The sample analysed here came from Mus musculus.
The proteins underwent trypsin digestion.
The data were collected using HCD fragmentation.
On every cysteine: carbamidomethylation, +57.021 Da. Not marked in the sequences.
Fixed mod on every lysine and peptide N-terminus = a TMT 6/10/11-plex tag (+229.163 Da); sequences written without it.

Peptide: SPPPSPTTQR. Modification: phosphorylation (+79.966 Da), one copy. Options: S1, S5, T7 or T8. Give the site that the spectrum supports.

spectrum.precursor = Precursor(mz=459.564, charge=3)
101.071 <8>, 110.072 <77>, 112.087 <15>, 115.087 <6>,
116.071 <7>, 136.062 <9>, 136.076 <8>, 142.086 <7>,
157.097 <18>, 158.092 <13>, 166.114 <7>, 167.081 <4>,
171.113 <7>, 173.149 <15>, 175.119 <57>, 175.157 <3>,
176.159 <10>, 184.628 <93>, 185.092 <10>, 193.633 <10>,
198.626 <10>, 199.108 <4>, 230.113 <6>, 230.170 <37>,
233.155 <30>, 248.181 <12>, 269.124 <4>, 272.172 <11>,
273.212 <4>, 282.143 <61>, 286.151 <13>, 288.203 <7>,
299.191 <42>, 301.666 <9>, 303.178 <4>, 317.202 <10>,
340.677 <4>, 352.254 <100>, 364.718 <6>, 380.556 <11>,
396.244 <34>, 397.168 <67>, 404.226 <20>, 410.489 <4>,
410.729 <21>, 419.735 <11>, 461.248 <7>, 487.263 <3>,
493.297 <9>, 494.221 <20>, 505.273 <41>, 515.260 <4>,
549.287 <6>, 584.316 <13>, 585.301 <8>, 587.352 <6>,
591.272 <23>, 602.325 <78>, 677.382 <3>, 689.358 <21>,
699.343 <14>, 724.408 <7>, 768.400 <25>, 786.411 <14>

Localization to S1 is in line with b1 at 397.168, b3 at 591.272 and y6 at 689.358; localization to S5 is not. b1 at 397.168, y4 at 505.273 and y5 at 602.325 will fit S1 but will not fit T7. Localization to S1 is in line with b1 at 397.168, y4 at 505.273 and y5 at 602.325; localization to T8 is not. It sits on S1: S(+79.97)PPPSPTTQR.

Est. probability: 0.99
Assigned peaks: y1 at 175.119 | y2 at 303.178 | y3 at 404.226 | y4 at 505.273 | y5 at 602.325 | y5²⁺ at 301.666 | y6 at 689.358 | y7 at 786.411 | b1 at 397.168 | b2 at 494.221 | b3 at 591.272 | y1-NH3 at 158.092 | y2-NH3 at 286.151 | y4-H2O at 487.263 | y5-H2O at 584.316 | y5-NH3 at 585.301 | y7-H2O at 768.400 | b2-H3PO4 at 396.244 | b3-H3PO4 at 493.297 | b5-H3PO4 at 677.382 | int. PPS at 282.143 | imm Q at 101.071 | imm R-NH3 at 112.087 | cleaved tag at 230.170